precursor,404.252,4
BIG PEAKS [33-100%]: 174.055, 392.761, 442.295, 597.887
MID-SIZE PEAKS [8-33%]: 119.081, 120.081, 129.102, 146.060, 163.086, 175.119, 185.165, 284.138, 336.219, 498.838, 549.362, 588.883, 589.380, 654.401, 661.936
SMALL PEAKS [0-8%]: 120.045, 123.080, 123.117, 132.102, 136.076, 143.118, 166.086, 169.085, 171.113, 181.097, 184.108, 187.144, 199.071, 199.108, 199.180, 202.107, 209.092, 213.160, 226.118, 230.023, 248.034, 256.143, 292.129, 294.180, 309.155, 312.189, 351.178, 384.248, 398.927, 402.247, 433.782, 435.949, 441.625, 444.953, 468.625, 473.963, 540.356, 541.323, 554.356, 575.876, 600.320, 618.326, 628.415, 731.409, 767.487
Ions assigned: 175.119 -> y1 +R; 402.247 -> y3 +IN; 336.219 -> y5(2+) +LR; 392.761 -> y6(2+) +I; 442.295 -> y7(2+) +V; 498.838 -> y8(2+) +L; 549.362 -> y9(2+) +T; 597.887 -> y10(2+) +P; 398.927 -> y10(3+); 661.936 -> y11(2+) +K; 441.625 -> y11(3+); 292.129 -> b2 +TW[+3.9949]; 618.326 -> b5 +KPT; 731.409 -> b6 +L; 541.323 -> y4-NH3; 654.401 -> y5-NH3; 767.487 -> y6-NH3; 384.248 -> y6-NH3(2+); 433.782 -> y7-NH3(2+); 540.356 -> y9-H2O(2+); 588.883 -> y10-H2O(2+); 589.380 -> y10-NH3(2+); 600.320 -> b5-H2O; 171.113 -> internal-PT-CO; 181.097 -> internal-PT-H2O; 185.165 -> internal-LV-CO; 199.108 -> internal-PT; 213.160 -> internal-LV; 294.180 -> internal-PTL-H2O; 312.189 -> internal-PTL
Possible peptides:
- TW[+3.9949]KPTLVILRINR - 0.90
Theoretical neutral mass: 1612.9777 Da | Bond coverage: 9 of 12 | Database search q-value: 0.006 | Stretches of unproven order: T1-W2, L9-R10, I11-N12

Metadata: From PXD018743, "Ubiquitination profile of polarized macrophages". Origin (species): Mus musculus. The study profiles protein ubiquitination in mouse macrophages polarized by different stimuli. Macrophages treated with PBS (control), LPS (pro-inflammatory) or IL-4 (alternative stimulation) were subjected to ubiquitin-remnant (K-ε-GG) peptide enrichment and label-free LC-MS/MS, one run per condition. The digestion used trypsin. Instrument used: Q Exactive. Fragmentation used: HCD.